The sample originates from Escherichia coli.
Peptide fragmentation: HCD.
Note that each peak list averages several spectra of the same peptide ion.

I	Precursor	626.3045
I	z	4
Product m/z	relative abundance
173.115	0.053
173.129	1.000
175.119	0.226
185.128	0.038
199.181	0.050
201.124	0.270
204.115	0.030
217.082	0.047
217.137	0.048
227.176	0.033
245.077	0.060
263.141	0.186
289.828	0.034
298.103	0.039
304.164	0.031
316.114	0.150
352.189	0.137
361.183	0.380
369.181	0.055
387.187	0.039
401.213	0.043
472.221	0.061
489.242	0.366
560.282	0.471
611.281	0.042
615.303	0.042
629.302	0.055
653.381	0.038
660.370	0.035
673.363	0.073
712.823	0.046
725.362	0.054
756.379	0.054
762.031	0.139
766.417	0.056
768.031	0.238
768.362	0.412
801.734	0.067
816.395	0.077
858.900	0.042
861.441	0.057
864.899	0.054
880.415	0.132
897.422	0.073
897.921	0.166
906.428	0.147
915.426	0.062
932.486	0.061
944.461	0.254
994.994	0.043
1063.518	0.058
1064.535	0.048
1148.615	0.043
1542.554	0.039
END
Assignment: TVEDAVKEMLEH(+57.02)MASTLAQGER
Estimated probability: 60%
Next best: TVEDAVKEM(+57.02)LEHMASTLAQGER (confidence 15%); TVEDAVKEMLEHM(+57.02)ASTLAQGER (confidence 15%)
The peaks do not settle the modification site.
Species: Escherichia coli
Fragment matches under the best match: y1 +R 175.119, y2 +E 304.164, y3 +G 361.183, y4 +Q 489.242, y5 +A 560.282, y6 +L 673.363, y8 +ST 861.441, y9 +A 932.486, y10 +M 1063.518, y11^2 +H(+57.02) 629.302, y15^2 880.415, y16^2 +K 944.461, y20^3 768.031, b2 +TV 201.124, b6 615.303, b15^2 864.899, b16^2 +T 915.426, y4-17 472.221, b16-18^2 906.428, a2 173.129, internal LA 185.128, internal ED-28 217.082, internal ED 245.077, internal EDA-18 298.103, internal EDA 316.114, y20^3 M+1 768.362, y10 M+1 1064.535